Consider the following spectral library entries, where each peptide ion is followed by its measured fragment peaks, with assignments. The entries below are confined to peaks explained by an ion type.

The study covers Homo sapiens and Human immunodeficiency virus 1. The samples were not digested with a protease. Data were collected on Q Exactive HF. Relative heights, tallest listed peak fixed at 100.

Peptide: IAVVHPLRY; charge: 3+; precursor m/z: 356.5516
86.096, 100% (imm(L/I))
110.071, 27% (imm(H))
136.076, 14% (imm(Y))
143.118, 7% (AV-CO internal)
157.134, 7% (a2)
171.113, 11% (AV internal)
171.149, 3% (VV-CO internal)
182.081, 6% (y1)
185.128, 5% (b2)
199.144, 2% (VV internal)
209.140, 3% (VH-CO internal)
237.135, 8% (VH internal)
274.663, 2% (y4^2)
336.203, 5% (VVH internal)
367.246, 3% (PLR internal)
407.239, 3% (AVVH internal)
451.266, 3% (y3)
548.319, 53% (y4)
685.377, 37% (y5)
784.446, 11% (y6)
883.515, 3% (y7)
954.552, 12% (y8)
Match probability: 99%

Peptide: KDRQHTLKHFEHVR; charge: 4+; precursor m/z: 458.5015
175.119, 8% (y1)
249.123, 2% (FE-CO internal)
274.187, 4% (y2)
277.118, 1% (FE internal)
285.135, 2% (HF internal)
374.696, 1% (b6-H2O^2)
411.246, 28% (y3)
453.999, 10% (p-H2O^4)
522.279, 4% (y4-H2O)
540.289, 21% (y4)
637.355, 4% (b10-H2O^2)
648.321, 6% (b5-NH3)
665.348, 9% (b5)
687.357, 42% (y5)
749.366, 2% (b6-NH3)
824.416, 36% (y6)
879.479, 6% (b7)
952.511, 8% (y7)
1007.575, 4% (b8)
1065.593, 7% (y8)
1126.622, 16% (b9-H2O)
1148.634, 2% (y9-H2O)
1166.643, 16% (y9)
1263.706, 5% (a10)
1291.700, 5% (b10)
1420.744, 1% (b11)
1540.780, 4% (b12-NH3)
1587.862, 10% (y12)
1684.872, 13% (y13-H2O)
1702.887, 39% (y13)
1830.981, 100% (p)
Match probability: 99%

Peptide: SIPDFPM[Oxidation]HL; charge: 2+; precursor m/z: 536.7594
86.097, 100% (imm(L/I))
88.039, 3% (imm(D))
110.072, 10% (imm(H))
120.081, 42% (imm(F))
132.102, 10% (y1)
173.128, 25% (a2)
201.123, 11% (b2)
269.161, 4% (y2)
360.155, 3% (PDF internal)
513.249, 6% (y4)
660.317, 6% (y5)
741.300, 5% (PDFPM[Oxidation]H internal)
775.345, 3% (y6)
808.397, 7% (y7-CH4SO)
872.396, 25% (y7)
Match probability: 99%

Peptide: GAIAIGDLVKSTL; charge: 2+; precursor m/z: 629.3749
101.071, 8% (a2)
129.066, 9% (b2)
132.102, 20% (y1)
157.134, 13% (AI-CO internal)
185.128, 13% (AI internal)
189.087, 6% (ST internal)
215.139, 10% (y2-H2O)
228.171, 8% (VK internal)
233.150, 10% (y2)
242.150, 68% (b3)
285.192, 18% (a4)
286.140, 15% (IGD internal)
313.187, 100% (b4)
385.208, 23% (GDLV internal)
398.276, 14% (a5)
426.271, 11% (b5)
448.276, 37% (y4)
547.345, 12% (y5)
598.320, 5% (b7)
660.429, 8% (y6)
775.456, 11% (y7)
814.466, 6% (y8-H2O)
832.476, 62% (y8)
945.560, 22% (y9)
1016.597, 15% (y10)
Match probability: 99%

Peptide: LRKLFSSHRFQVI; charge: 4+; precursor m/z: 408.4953
120.081, 20% (imm(F))
132.102, 13% (y1)
231.170, 2% (y2)
253.166, 2% (b2-NH3)
270.192, 1% (b2)
398.288, 3% (b3)
483.376, 2% (a4)
493.360, 3% (b4-H2O)
511.372, 3% (b4)
630.443, 9% (a5)
658.440, 2% (b5)
969.564, 3% (b8)
1125.662, 12% (b9)
1244.737, 7% (a10)
1272.730, 13% (b10)
1372.794, 71% (a11)
1383.762, 8% (b11-NH3)
1400.789, 100% (b11)
1471.864, 17% (a12)
1499.857, 3% (b12)
Match probability: 99%

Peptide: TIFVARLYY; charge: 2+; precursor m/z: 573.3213
86.097, 46% (imm(L/I))
120.081, 39% (imm(F))
136.076, 29% (imm(Y))
182.081, 13% (y1)
187.144, 100% (a2)
197.128, 4% (b2-H2O)
215.139, 29% (b2)
362.207, 4% (b3)
685.367, 23% (y5)
784.434, 22% (y6)
801.497, 3% (b7)
931.503, 84% (y7)
964.559, 3% (b8)
Match probability: 99%